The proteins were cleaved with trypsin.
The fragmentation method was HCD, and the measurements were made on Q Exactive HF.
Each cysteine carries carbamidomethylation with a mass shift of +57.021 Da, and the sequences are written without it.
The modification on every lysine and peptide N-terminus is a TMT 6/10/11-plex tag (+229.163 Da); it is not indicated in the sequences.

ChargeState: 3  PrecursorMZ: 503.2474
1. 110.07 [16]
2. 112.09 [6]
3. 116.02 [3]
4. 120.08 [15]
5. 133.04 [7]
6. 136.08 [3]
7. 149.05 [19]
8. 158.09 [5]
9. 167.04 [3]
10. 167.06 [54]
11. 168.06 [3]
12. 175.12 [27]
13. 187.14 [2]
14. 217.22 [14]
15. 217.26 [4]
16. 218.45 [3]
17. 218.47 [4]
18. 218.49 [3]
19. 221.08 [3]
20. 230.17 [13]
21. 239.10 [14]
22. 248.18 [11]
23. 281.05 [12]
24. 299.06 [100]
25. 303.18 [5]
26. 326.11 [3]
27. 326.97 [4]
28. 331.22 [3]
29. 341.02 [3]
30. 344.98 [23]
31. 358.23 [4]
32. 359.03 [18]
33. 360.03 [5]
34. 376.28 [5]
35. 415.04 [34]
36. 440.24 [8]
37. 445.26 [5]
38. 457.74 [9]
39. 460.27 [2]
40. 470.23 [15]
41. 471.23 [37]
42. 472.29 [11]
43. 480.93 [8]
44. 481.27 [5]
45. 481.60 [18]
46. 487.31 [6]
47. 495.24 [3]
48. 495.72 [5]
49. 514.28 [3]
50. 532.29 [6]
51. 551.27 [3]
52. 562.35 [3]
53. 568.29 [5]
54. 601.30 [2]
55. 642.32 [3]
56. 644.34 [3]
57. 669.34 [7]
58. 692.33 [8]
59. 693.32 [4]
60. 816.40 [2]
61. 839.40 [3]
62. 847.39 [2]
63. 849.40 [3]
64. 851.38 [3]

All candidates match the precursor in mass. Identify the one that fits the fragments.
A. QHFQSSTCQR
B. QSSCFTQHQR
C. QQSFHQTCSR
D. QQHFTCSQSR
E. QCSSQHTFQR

Which one? B, QSSCFTQHQR. Series b and y, matched ions: 3 for A, 11 for B, 2 for C, 2 for D and 5 for E.

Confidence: 0.99
Interpreted peaks:
175.12 y1
303.18 y2
440.24 y3
568.29 y4
669.34 y5
816.40 y6
358.23 b1
445.26 b2
532.29 b3
692.33 b4
839.40 b5
158.09 y1-NH3
551.27 y4-NH3
514.28 b3-H2O
110.07 Imm-H
112.09 Imm-R-NH3
120.08 Imm-F
133.04 Imm-C(cam)
230.17 cleaved tag